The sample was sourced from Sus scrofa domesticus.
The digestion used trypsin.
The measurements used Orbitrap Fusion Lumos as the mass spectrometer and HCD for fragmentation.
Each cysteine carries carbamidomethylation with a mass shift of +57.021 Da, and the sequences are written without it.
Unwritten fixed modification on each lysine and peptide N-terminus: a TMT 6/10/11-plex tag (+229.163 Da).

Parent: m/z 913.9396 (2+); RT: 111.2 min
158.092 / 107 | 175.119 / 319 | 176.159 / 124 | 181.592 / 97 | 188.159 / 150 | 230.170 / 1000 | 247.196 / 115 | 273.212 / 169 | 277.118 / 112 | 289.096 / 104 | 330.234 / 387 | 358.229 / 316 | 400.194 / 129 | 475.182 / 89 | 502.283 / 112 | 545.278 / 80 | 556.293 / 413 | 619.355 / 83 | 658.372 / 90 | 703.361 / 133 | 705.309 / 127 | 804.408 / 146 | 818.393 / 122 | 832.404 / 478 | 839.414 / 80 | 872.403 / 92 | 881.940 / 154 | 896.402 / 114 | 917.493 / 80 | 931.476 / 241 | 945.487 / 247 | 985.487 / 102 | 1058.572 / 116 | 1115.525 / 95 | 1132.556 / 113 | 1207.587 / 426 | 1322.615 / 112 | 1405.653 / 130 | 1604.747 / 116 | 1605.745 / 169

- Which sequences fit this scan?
  QM[+15.9949]DFELLCQNGAR - 99%

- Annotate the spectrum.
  {"230.170": "cleaved tag", "832.404": "b5-CH4SO", "1207.587": "y10", "556.293": "b3-CH4SO", "330.234": "a1", "175.119": "y1", "358.229": "b1", "945.487": "b6-CH4SO", "931.476": "y8", "881.940": "p-CH4SO^2", "703.361": "b4-CH4SO", "1405.653": "y12-CH4SO", "400.194": "y4-NH3", "705.309": "y6", "818.393": "y7", "1058.572": "b7-CH4SO", "896.402": "b5", "1322.615": "y11", "158.092": "y1-NH3", "545.278": "y5"}